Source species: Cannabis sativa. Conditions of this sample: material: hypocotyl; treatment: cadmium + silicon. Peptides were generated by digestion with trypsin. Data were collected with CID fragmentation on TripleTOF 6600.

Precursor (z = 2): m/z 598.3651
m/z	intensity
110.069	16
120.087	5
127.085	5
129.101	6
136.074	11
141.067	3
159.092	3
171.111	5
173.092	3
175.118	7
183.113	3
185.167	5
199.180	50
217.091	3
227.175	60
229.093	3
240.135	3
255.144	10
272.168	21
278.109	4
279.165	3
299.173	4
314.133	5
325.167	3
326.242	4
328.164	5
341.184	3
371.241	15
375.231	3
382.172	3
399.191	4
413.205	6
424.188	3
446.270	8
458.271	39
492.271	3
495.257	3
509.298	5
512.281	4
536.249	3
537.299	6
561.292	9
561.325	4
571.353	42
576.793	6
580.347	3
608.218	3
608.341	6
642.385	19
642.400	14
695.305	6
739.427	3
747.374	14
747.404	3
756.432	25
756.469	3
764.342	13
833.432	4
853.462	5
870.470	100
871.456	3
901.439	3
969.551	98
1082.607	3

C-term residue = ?
Residue: arginine (R).

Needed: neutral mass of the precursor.
1194.716 Da, found by subtracting 1.00728 from the m/z and multiplying the difference by 2.

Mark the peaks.
175.118: y1 +R
272.168: y2 +P
371.241: y3 +V
458.271: y4 +S
571.353: y5 +I
642.400: y6 +A
756.432: y7 +N
870.470: y8 +N
969.551: y9 +V
1082.607: y10 +L
227.175: b2 +LL
326.242: b3 +V
255.144: y2-NH3
853.462: y8-NH3
537.299: b5-NH3
608.341: b6-NH3
199.180: a2
229.093: NN internal

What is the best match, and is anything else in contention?
LLVNNAISVPR
Assignment confidence: 0.99

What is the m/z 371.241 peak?
m/z 371.241 is identified as y3, representing the last 3 residues (VPR), charge 1+.

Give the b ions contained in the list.
b2 and b3.